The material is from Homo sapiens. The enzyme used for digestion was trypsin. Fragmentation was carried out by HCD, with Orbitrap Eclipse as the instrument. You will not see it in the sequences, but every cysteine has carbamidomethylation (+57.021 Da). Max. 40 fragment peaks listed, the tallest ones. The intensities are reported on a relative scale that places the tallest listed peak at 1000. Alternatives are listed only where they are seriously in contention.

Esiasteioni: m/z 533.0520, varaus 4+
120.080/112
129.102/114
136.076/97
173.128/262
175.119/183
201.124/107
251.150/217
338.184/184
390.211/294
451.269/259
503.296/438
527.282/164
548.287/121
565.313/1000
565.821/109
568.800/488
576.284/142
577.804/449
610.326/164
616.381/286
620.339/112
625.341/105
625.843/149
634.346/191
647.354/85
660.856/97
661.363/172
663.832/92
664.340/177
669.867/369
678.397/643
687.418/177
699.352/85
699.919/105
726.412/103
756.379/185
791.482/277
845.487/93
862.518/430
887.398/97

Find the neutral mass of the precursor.
Result 2128.179 Da; calc: (m/z − 1.00728) × 4.

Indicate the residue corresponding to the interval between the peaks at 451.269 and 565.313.
Observed difference: 114.044. Matching residue: asparagine (N). Residue mass: 114.043.

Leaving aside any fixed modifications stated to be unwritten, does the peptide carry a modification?
No reportable modification.

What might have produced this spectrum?
LHNKPTFSQTIALLNIYR (0.99)

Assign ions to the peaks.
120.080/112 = imm F
129.102/114 = ?
136.076/97 = imm Y
173.128/262 = ?
175.119/183 = y1
201.124/107 = ?
251.150/217 = b2
338.184/184 = y2
390.211/294 = ?
451.269/259 = y3
503.296/438 = ?
527.282/164 = b9^2
548.287/121 = y4-NH3
565.313/1000 = y4
565.821/109 = ?
568.800/488 = b10-H2O^2
576.284/142 = ?
577.804/449 = b10^2
610.326/164 = ?
616.381/286 = ?
620.339/112 = ?
625.341/105 = b11-H2O^2
625.843/149 = b11-H2O^2 13C
634.346/191 = b11^2
647.354/85 = ?
660.856/97 = b12-H2O^2
661.363/172 = ?
663.832/92 = ?
664.340/177 = ?
669.867/369 = b12^2
678.397/643 = y5
687.418/177 = ?
699.352/85 = ?
699.919/105 = ?
726.412/103 = b13^2
756.379/185 = ?
791.482/277 = y6
845.487/93 = y7-NH3
862.518/430 = y7
887.398/97 = ?

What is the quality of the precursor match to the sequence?
Calculated m/z 533.0521 implies an error of -0.2 ppm.

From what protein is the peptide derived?
Splicing factor U2AF 35 kDa subunit (U2AF1, Q01081), residues 36 to 53.